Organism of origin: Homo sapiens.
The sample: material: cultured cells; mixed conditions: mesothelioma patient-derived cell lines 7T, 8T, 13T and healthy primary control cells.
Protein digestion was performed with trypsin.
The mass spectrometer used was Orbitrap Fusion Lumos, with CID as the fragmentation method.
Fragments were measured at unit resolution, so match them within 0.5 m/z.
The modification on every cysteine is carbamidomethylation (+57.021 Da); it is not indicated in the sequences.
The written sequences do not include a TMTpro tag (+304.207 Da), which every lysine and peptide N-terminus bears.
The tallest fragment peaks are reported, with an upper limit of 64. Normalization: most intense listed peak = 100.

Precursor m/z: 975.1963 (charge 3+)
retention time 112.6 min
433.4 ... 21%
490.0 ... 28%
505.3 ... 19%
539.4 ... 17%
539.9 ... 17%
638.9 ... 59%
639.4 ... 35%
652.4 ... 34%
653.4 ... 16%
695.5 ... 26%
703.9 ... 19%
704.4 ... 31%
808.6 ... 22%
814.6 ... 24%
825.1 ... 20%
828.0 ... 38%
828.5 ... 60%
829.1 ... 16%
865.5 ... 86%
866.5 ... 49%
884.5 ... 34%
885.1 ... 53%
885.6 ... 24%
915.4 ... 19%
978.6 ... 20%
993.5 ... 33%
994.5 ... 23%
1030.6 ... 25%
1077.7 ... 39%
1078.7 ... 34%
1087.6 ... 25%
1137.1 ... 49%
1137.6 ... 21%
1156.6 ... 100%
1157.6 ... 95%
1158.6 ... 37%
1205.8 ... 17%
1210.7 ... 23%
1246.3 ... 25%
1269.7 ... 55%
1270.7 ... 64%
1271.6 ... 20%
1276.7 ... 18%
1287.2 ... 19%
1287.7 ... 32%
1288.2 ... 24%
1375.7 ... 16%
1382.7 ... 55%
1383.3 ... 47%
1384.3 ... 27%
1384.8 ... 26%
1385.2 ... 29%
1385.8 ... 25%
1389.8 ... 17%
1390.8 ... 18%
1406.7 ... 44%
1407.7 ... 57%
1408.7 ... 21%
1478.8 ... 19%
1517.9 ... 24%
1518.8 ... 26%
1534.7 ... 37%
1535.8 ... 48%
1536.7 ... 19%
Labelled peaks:
ion	m/z
y7^2 or b6^2	433.4
y4	505.3
b8^2	539.4
y5	652.4
y5 isotope	653.4
b4	695.5
y11^2	703.9
b5	808.6
b14^2	828.0
b6 or y7	865.5
b15^2	884.5
b7	978.6
y8	993.5
y8 isotope	994.5
b8	1077.7
b19^2	1137.1
y9	1156.6
b9	1205.8
y10	1269.7
b10	1276.7
b23^2	1375.7
b11	1389.8
b11 isotope	1390.8
y11	1406.7
b13	1517.9
b13 isotope	1518.8
y13	1534.7
Hits:
  STTTIGLVQALGAHLYQNVFACVR - 99%
PTMs: only the fixed ones | Calculated monoisotopic mass: 2922.5710 Da | Error: -1.4 ppm | Matched intensity: 41% | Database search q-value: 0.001 | Protein's organism: Homo sapiens | Measured neutral mass: 2922.567 Da